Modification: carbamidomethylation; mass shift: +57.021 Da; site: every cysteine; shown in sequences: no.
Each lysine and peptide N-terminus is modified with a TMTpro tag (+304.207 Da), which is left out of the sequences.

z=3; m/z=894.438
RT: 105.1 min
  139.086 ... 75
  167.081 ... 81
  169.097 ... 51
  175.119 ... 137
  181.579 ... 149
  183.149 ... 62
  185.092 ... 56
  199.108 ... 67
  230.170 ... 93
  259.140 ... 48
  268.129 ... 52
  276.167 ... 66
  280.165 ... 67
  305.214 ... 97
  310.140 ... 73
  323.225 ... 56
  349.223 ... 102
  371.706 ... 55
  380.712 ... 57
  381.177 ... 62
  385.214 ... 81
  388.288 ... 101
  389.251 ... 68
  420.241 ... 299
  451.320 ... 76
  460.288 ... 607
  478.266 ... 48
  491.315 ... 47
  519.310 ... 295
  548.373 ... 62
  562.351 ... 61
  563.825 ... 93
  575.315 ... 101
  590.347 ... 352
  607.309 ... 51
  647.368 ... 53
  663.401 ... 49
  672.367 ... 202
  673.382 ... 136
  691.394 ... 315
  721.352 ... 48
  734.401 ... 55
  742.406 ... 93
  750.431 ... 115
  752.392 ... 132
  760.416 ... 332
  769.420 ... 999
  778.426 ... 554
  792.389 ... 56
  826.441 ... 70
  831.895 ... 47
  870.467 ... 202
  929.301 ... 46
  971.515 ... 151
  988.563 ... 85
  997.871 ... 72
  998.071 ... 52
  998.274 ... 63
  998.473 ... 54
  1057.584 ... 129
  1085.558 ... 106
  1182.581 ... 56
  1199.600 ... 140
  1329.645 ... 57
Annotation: 175.119: y1; 276.167: y2; 389.251: y3; 460.288: y4; 575.315: y5; 672.367: y6; 769.420: y7; 385.214: y7 2+; 870.467: y8; 971.515: y9; 1085.558: y10; 1199.600: y11; 420.241: b1; 519.310: b2; 590.347: b3; 691.394: b4; 778.426: b5; 988.563: b7; 259.140: y2-NH3; 752.392: y7-NH3; 1182.581: y11-NH3; 673.382: b4-H2O; 760.416: b5-H2O; 1057.584: b8-H3PO4; 491.315: a2; 562.351: a3; 663.401: a4; 750.431: a5; 167.081: int. SP-H2O; 185.092: int. SP; 199.108: int. PT; 310.140: int. PPD; 381.177: int. PPDA; 305.214: intact tag
Candidate: DVATSPIS[Phospho]PTENNTTPPDALTR
Assignment confidence: highly likely
Mods: phosphorylation on S8 | Chemical formula: C104[13C]7H183N28[15N]2O44P | Calculated mass: 2680.2918 Da | Explained intensity: 76% | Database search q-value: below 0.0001 | From protein: Serine/threonine-protein kinase PAK 1 (PAK1, Q13153) | Protein positions: 216-237 | Taxon: Homo sapiens | Residues the ladder does not order: P6-I7, S8-E11

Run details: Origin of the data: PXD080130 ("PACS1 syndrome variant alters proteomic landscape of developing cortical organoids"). The specimen is from Homo sapiens. Conditions of this sample: material: cortical organoids. The digest was prepared with trypsin. Note that the data were acquired on Orbitrap Fusion Lumos with HCD fragmentation.